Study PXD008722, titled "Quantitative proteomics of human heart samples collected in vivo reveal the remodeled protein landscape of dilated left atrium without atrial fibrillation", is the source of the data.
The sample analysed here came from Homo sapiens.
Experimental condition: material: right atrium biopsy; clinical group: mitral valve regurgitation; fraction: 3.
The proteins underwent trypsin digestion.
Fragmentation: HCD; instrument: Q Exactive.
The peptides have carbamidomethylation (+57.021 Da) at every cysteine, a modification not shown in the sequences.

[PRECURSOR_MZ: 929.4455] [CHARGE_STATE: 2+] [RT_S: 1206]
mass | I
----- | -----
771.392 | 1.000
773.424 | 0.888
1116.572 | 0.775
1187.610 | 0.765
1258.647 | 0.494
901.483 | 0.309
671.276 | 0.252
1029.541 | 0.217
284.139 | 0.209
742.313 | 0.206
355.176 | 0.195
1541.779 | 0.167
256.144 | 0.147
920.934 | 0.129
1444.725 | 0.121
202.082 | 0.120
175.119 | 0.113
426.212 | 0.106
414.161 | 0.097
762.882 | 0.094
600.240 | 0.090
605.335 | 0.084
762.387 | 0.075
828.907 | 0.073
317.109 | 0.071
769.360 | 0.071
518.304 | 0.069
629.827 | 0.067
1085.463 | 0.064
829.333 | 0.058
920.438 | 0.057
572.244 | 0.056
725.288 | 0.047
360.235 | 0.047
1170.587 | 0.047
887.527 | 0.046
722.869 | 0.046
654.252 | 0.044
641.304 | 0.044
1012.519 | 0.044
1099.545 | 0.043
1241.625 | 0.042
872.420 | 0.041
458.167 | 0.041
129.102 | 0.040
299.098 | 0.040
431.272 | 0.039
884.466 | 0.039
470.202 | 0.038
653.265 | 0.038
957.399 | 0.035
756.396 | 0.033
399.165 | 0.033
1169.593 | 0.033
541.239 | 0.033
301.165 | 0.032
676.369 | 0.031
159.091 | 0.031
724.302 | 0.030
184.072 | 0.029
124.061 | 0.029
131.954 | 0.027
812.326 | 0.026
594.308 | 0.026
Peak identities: 175.119: y1 +R, 360.235: y3 +GK, 431.272: y4 +A, 518.304: y5 +S, 605.335: y6 +S, 676.369: y7 +A, 773.424: y8 +P, 901.483: y9 +Q, 1029.541: y10 +Q, 1116.572: y11 +S, 1187.610: y12 +A, 594.308: y12 2+, 1258.647: y13 +A, 629.827: y13 2+, 1444.725: y14 +W, 722.869: y14 2+, 1541.779: y15 +P, 771.392: y15 2+, 828.907: y16 2+ +D, 872.420: y17 2+ +S, 202.082: b2 +NS, 317.109: b3 +D, 414.161: b4 +P, 600.240: b5 +W, 671.276: b6 +A, 742.313: b7 +A, 957.399: b9 +SQ, 1085.463: b10 +Q, 756.396: y8-NH3, 1012.519: y10-NH3, 1099.545: y11-NH3, 1169.593: y12-H2O, 1170.587: y12-NH3, 1241.625: y13-NH3, 762.387: y15-H2O 2+, 762.882: y15-NH3 2+, 184.072: b2-H2O, 299.098: b3-H2O, 653.265: b6-H2O, 654.252: b6-NH3, 724.302: b7-H2O, 725.288: b7-NH3, 812.326: b8-NH3, 572.244: a5, 920.438: prec-H2O 2+, 920.934: prec-NH3 2+, 256.144: internal PW-CO, 284.139: internal PW, 355.176: internal PWA, 399.165: internal DPW, 426.212: internal PWAA, 470.202: internal DPWA, 641.304: internal PWAASQ, 159.091: W immonium
Suggested sequence: NSDPWAASQQPASSAGKR (0.99)
Error: -0.0 ppm
Share of listed intensity explained: 95%
Cleavages seen: 16 of 17
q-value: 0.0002
Species: Homo sapiens
Order not fixed by the main ion series: G16-K17